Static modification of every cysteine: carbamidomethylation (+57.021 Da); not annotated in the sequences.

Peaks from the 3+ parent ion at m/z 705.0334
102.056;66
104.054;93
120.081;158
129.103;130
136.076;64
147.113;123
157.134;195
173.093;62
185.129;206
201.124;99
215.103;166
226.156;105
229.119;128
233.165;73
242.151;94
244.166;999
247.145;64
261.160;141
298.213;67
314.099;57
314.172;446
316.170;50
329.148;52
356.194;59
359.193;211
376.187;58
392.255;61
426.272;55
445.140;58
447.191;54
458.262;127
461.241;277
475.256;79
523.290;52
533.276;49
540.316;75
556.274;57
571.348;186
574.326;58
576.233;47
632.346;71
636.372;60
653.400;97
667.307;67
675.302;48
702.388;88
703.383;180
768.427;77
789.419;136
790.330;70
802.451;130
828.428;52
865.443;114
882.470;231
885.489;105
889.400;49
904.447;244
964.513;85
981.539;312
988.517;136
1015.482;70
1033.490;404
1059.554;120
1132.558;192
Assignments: 147.113 [y1], 244.166 [y2], 359.193 [y3], 458.262 [y4], 571.348 [y5], 702.388 [y6], 789.419 [y7], 904.447 [y8], 1033.490 [y9], 1132.558 [y10], 185.129 [b2], 298.213 [b3], 426.272 [b4], 540.316 [b5], 653.400 [b6], 768.427 [b7], 882.470 [b8], 981.539 [b9], 129.103 [y1-H2O], 226.156 [y2-H2O], 1015.482 [y9-H2O], 523.290 [b5-NH3], 636.372 [b6-NH3], 865.443 [b8-NH3], 964.513 [b9-NH3], 157.134 [a2], 201.124 [internal LD-CO], 215.103 [internal VD], 229.119 [internal LD], 242.151 [internal IQ], 329.148 [internal DNV], 356.194 [internal IQN], 447.191 [internal DSML], 102.056 [imm E], 104.054 [imm M]
Call: ALIQNLDNVVEDSMLVDPK
Match confidence: confident, 99%
Monoisotopic mass: 2112.0773 Da
Explained intensity: 65%
Backbone bonds with an ion: 17 of 18
Organism: Homo sapiens
Residues the ladder does not order: A1-L2

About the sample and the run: organism=Homo sapiens. Sample conditions: material: kidney tissue; method: LC-MS/MS, Q Exactive HF. MS2 fragmentation method: HCD.